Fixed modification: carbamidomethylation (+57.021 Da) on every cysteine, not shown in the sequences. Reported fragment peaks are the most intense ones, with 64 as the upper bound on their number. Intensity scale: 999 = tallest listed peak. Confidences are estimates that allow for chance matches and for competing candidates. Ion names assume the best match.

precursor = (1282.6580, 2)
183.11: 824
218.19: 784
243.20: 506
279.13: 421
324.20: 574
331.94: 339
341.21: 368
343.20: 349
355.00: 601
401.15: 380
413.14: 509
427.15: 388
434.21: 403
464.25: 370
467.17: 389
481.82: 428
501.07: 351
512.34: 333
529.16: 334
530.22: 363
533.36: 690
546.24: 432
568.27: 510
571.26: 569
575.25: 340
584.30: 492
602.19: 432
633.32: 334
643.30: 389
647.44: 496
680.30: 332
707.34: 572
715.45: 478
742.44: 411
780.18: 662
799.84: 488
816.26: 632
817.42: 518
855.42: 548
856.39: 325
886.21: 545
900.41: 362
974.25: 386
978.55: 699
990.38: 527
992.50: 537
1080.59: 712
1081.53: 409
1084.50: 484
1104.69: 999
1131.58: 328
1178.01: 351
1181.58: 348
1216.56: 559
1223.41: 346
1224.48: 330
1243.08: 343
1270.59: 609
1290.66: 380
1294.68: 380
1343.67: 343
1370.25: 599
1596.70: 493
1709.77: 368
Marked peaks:
- y2, 218.19
- y5, 533.36
- y6, 647.44
- y11, 1080.59
- y12, 1181.58
- y13, 1294.68
- y16, 1709.77
- b2, 243.20
- b4, 401.15
- b9, 992.50
- b11, 1270.59
- b8 or y16(2+), 855.42
- y11 isotope, 1081.53
Assignment: EIGTPIIMHDYLTGGFTANTTLAK 90%
PTMs: none | Precursor mass error: +0.9 ppm | Matched intensity: 22% | Backbone bonds with an ion: 10 of 23 | Measured neutral mass: 2563.301 Da

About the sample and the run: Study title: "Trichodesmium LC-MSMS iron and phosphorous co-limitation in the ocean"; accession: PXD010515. Derived from Trichodesmium erythraeum IMS101. Digestion enzyme: trypsin. MS instrument: Orbitrap Fusion. The fragment scans are low resolution (about ±0.5 m/z).